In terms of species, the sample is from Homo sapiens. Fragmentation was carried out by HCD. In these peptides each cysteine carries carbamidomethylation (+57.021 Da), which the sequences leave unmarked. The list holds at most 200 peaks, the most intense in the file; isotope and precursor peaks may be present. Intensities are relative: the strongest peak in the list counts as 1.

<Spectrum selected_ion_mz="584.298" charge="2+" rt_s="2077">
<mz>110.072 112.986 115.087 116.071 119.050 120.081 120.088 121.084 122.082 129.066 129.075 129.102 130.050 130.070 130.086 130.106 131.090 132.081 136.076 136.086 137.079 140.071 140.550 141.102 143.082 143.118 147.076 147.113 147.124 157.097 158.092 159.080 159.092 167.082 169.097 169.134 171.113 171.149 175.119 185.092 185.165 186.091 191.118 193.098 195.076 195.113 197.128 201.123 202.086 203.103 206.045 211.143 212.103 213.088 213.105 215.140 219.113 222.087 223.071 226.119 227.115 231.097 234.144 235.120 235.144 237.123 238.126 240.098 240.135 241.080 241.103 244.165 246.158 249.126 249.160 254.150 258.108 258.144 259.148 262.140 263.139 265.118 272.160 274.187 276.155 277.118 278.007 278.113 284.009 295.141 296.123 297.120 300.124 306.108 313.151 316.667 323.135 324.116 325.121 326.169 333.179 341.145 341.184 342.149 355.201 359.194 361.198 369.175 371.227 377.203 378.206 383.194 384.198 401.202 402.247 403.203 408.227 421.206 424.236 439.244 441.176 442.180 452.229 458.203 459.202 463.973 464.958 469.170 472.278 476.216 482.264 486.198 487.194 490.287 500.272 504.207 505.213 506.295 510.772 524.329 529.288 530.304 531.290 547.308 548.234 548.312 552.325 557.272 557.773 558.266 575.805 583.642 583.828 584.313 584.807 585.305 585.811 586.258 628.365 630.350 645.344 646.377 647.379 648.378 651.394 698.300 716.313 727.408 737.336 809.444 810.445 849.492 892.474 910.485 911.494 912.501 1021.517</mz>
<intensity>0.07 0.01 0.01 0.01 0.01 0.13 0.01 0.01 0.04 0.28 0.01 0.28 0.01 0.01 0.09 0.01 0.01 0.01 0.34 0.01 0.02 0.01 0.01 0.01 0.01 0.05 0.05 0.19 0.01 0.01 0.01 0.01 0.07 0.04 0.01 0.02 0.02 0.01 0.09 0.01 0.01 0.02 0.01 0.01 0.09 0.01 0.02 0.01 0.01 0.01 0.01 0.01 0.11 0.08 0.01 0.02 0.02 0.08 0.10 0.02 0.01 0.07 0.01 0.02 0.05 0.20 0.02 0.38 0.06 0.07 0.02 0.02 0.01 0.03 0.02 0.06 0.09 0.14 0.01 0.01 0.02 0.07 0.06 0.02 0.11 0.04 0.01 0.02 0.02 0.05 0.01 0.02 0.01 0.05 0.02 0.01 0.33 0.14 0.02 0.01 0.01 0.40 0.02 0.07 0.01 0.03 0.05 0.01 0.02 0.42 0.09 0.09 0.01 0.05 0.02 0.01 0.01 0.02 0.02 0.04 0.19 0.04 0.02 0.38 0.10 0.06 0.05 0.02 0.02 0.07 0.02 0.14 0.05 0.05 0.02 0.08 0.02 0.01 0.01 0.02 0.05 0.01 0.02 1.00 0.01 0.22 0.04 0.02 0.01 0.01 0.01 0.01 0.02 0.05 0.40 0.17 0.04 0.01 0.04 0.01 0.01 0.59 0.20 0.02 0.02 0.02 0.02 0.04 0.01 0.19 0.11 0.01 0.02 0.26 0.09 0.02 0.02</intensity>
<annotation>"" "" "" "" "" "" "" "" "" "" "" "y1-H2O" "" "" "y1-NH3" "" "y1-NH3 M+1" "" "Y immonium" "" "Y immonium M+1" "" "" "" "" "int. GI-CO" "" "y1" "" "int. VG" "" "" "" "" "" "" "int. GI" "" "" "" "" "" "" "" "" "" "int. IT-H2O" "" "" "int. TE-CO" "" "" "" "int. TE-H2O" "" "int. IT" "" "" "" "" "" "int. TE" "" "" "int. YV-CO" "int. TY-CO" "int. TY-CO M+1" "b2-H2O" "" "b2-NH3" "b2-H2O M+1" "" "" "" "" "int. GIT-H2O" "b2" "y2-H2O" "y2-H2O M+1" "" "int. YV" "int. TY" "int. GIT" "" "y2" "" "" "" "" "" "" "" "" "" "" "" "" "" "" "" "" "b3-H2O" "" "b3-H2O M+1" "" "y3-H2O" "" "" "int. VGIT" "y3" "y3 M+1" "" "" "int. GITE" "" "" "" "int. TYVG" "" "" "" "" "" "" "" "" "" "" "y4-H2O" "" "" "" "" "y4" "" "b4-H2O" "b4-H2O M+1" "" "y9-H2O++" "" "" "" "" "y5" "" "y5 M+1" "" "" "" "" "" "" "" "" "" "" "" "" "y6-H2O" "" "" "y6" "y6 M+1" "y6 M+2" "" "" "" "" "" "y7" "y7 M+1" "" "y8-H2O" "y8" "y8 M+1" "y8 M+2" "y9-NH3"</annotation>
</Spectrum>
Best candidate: EQTYVGITEK [99%]
Modifications: none; Explained intensity: 56%; Species: Homo sapiens; Observed mass: 1166.581 Da